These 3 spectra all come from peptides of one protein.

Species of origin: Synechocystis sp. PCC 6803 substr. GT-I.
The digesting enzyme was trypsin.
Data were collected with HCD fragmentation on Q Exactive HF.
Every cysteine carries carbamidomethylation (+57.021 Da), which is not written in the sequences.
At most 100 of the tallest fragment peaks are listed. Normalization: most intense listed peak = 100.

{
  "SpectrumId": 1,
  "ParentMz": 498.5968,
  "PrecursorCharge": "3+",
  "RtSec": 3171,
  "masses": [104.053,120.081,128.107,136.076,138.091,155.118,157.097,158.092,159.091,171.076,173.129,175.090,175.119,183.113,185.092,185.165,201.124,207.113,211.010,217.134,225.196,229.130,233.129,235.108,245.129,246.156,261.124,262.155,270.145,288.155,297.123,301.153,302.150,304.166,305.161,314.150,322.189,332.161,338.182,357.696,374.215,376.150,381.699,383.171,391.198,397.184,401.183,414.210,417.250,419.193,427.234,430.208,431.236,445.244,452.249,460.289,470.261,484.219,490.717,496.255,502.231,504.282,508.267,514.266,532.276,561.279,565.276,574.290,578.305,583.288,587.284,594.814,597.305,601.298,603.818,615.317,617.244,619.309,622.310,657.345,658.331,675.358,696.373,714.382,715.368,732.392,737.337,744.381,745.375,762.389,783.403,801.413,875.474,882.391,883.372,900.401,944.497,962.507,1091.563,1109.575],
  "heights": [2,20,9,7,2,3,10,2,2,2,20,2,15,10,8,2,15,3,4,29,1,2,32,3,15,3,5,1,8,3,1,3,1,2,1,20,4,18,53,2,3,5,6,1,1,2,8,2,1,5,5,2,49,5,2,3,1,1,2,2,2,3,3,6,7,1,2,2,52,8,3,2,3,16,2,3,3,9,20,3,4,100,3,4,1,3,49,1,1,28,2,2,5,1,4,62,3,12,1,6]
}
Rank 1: VTSPFSLSPFGQAR
Confidence in the match: near certain
Annotated peaks:
120.08	immonium F
157.10	internal-SP-CO
158.09	y1-NH3
173.13	a2
175.12	y1
183.11	b2-H2O
185.09	internal-SP
201.12	b2
207.11	internal-FS-CO
217.13	internal-PF-CO
229.13	y2-NH3
235.11	internal-FS
245.13	internal-PF
246.16	y2
270.15	b3-H2O
288.16	b3
302.15	internal-PFG
314.15	internal-SPF-H2O
332.16	internal-SPF
338.18	y6++
374.22	y3
381.70	y7++
414.21	y4-NH3
419.19	internal-SPFS
430.21	internal-PFGQ
431.24	y4
445.24	internal-PFSL
504.28	a5
514.27	b5-H2O
532.28	b5
561.28	y5-NH3
578.31	y5
594.81	y11-H2O++
601.30	b6-H2O
603.82	y11++
619.31	b6
658.33	y6-NH3
675.36	y6
714.38	b7-H2O
732.39	b7
744.38	y7-H2O
762.39	y7
801.41	b8-H2O
875.47	y8
944.50	y9-H2O
962.51	y9
1091.56	y10-H2O
1109.58	y10

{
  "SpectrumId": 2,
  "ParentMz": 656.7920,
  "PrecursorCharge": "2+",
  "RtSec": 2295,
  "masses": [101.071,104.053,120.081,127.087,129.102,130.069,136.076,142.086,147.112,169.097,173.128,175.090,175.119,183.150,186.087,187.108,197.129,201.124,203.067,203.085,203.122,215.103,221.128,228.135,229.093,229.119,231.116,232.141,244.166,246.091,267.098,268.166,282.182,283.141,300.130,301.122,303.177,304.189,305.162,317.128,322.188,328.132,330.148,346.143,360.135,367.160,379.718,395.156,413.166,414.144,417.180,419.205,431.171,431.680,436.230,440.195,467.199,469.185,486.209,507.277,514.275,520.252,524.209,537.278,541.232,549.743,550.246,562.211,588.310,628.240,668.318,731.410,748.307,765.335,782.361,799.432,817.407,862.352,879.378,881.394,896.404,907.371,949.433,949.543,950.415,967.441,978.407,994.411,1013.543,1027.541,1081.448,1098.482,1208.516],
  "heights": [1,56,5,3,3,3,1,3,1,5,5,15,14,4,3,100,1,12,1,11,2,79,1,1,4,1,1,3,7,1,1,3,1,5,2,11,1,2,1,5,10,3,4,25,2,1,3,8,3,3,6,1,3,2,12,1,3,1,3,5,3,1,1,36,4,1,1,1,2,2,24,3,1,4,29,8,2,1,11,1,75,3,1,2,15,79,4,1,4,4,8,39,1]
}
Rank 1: DVMANNMTNFR
Confidence in the match: near certain
Annotated peaks:
104.05	immonium M
120.08	immonium F
175.09	internal-MA-CO
175.12	y1
186.09	internal-AN
187.11	a2
203.09	internal-MA
203.12	internal-VM-CO
215.10	b2
229.09	internal-NN
231.12	internal-VM
246.09	internal-NM
300.13	internal-ANN
305.16	y2-NH3
317.13	internal-MAN
322.19	y2
328.13	b3-H2O
346.14	b3
360.14	internal-NNM
417.18	b4
419.21	y3-NH3
431.17	internal-MANN
436.23	y3
440.20	y7-NH3++
520.25	y4-NH3
537.28	y4
541.23	y9-NH3++
549.74	y9++
550.25	y9++ 13C
628.24	b6-NH3
668.32	y5
765.34	y6-NH3
782.36	y6
879.38	y7-NH3
896.40	y7
949.43	y8-H2O
950.42	y8-NH3
967.44	y8
1081.45	y9-NH3
1098.48	y9

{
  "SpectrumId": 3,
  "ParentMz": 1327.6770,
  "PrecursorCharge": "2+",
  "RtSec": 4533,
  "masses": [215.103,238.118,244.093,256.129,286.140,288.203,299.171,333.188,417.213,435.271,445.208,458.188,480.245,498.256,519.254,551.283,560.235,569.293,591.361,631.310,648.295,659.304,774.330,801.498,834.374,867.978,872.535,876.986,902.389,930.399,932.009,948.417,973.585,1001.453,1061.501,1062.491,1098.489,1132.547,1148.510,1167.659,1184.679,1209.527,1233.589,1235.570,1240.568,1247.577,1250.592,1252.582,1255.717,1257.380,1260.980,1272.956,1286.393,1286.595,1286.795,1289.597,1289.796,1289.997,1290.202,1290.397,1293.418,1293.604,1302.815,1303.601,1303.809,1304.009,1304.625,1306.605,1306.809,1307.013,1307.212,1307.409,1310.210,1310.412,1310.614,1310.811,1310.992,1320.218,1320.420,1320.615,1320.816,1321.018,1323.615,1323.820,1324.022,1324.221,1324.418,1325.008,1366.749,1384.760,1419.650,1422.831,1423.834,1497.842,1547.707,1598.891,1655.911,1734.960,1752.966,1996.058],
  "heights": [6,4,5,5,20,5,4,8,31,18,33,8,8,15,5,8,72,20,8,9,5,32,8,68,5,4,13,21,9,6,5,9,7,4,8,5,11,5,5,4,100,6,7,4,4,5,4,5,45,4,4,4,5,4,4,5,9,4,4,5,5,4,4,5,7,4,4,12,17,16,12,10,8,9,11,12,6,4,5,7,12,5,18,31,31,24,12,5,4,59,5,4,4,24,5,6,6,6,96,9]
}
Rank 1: [-17.0265]-QYGIDVDQPGTIEAPNTAPLGVFLR
Confidence in the match: near certain
Annotated peaks:
215.10	internal-DV
238.12	internal-PGT-H2O
244.09	internal-DQ
256.13	internal-PGT
286.14	internal-GID
288.20	y2
417.21	a4
435.27	y3
445.21	b4
458.19	internal-DVDQ
498.26	internal-PGTIE
560.24	b5
569.29	internal-PGTIEA
591.36	y5
631.31	a6
659.30	b6
774.33	b7
801.50	y7
867.98	y17-H2O++
872.54	y8
876.99	y17++
902.39	b8
932.01	y18-H2O++
973.59	y9
1167.66	y11-NH3
1184.68	y11
1252.58	b12-H2O
1255.72	y12
1366.75	y13-H2O
1384.76	y13
1497.84	y14
1598.89	y15
1655.91	y16
1734.96	y17-H2O
1752.97	y17
1996.06	y19

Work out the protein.
Probable phosphoketolase (slr0453, P74690).

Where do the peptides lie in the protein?
VTSPFSLSPFGQAR (2-15), QYGIDVDQPGTIEAPNTAPLGVFLR (396-420), DVMANNMTNFR (421-431).

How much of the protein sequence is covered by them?
The protein has 805 residues and they cover 50 of them (6%).